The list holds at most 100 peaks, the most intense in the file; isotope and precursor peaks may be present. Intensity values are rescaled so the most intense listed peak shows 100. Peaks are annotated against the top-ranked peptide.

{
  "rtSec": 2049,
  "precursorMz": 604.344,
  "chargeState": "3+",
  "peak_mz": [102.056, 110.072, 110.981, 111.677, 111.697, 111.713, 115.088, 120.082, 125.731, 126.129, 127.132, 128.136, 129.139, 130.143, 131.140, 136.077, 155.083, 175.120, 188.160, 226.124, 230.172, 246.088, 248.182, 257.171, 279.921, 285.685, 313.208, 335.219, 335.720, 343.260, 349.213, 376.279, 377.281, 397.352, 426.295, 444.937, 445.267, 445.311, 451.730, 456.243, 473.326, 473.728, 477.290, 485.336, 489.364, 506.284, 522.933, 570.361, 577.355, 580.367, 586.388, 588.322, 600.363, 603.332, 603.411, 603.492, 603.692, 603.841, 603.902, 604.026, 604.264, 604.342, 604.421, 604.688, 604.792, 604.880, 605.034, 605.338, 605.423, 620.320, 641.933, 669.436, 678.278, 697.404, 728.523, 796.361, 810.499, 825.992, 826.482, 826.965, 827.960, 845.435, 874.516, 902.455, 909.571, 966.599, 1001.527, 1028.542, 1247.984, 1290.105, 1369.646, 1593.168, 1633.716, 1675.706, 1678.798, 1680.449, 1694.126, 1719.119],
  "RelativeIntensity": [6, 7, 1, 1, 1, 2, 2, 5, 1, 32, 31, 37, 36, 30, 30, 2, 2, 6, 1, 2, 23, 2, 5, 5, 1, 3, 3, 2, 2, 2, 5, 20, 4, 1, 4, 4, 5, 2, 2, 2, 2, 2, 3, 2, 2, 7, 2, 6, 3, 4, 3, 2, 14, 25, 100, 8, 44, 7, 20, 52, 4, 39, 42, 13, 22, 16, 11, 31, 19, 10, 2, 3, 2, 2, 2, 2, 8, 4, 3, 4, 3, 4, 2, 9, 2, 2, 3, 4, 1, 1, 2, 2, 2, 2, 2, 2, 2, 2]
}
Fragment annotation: 175.120 = y1; 620.320 = y5; 845.435 = y7; 902.455 = y8; 451.730 = y8++; 1001.527 = y9; 485.336 = b3; 600.363 = b4; 810.499 = b6; 909.571 = b7; 966.599 = b8; 604.342 = precursor+++; 136.077 = imm(Y); 230.172 = intact tag; 126.129 = reporter; 127.132 = reporter; 128.136 = reporter; 129.139 = reporter; 130.143 = reporter; 131.140 = reporter
Assignment: [TMT6plex]-AAIDPLVGPQPYQGR [99%]
Elemental formula: C79[13C]4H132N21[15N]O23
Monoisotopic mass: 1809.9940 Da
Matched intensity: 35%
Bonds covered: 7 of 14
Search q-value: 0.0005
Precursor neutral mass: 1810.010 Da
Stretches of unproven order: A1-I3, P5-L6, P9-Q10, P11-G14

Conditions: Protein digestion was performed with trypsin. Fragmentation: HCD.